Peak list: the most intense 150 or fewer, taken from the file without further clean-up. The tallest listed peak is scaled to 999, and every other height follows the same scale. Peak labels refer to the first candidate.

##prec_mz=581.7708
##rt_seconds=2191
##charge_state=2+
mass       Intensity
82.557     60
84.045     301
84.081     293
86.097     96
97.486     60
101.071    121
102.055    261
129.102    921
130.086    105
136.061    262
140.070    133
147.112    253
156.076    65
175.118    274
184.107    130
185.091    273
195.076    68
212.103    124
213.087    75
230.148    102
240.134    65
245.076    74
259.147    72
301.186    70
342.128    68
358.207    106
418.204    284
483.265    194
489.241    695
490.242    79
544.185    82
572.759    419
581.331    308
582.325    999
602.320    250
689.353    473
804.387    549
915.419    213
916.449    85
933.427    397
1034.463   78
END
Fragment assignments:
175.118	y1
418.204	y3
489.241	y4
602.320	y5
689.353	y6
804.387	y7
933.427	y8
1034.463	y9
915.419	y8-H2O
212.103	b2-H2O
213.087	b2-NH3
342.128	b3-NH3
544.185	b5-NH3
101.071	a1
572.759	prec-H2O(2+)
245.076	internal-ED
84.045	imm(E-H2O)
86.097	imm(L/I)
102.055	imm(E)
490.242	y4+i
Peptide call: QTEDSLANER (very high, 99%)
PTMs: none
Calculated mass: 1161.5262 Da
Explained intensity: 52%
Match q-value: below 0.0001
Measured neutral mass: 1161.527 Da

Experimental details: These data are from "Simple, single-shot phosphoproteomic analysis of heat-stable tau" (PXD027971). Species listed for the study: Macaca mulatta and Rattus norvegicus. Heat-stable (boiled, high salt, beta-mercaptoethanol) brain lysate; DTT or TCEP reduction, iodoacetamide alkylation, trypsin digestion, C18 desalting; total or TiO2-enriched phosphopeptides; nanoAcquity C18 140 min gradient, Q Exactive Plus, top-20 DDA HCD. The digestion used trypsin.